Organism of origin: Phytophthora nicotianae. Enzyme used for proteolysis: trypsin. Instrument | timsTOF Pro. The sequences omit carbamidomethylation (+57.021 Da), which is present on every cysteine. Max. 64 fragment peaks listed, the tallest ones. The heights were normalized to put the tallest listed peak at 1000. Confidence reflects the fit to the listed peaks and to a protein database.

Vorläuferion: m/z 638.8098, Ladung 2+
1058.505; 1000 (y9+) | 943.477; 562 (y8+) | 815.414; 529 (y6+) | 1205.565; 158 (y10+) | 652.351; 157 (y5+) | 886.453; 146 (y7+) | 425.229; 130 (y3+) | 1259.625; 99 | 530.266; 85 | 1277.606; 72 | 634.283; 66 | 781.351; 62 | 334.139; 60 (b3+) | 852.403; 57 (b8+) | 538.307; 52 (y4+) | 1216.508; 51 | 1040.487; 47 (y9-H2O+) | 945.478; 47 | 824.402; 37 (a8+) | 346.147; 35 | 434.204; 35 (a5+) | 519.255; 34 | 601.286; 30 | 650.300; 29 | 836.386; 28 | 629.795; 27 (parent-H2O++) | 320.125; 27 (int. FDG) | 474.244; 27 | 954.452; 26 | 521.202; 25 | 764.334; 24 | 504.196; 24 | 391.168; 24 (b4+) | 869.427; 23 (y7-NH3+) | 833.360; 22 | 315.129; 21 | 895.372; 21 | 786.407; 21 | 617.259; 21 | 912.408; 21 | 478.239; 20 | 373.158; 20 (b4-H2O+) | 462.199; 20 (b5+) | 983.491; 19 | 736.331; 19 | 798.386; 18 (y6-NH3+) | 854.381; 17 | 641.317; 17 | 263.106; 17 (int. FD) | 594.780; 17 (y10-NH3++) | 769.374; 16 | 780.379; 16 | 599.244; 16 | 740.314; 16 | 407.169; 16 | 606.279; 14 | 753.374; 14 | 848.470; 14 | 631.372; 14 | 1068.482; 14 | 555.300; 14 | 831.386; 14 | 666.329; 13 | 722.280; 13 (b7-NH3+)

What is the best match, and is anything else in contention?
AFDGAYNIFMK [99%]

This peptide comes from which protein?
Cytochrome b-c1 complex subunit 9 (AM587_10005252, W2GPN1), residues 33 to 43.

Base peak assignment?
mz=1058.505; ion=y9+; description=the last 9 residues (DGAYNIFMK), charge 1+

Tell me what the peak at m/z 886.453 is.
Ion: y7+. m/z: 886.453. Corresponds to the last 7 residues (AYNIFMK), charge 1+.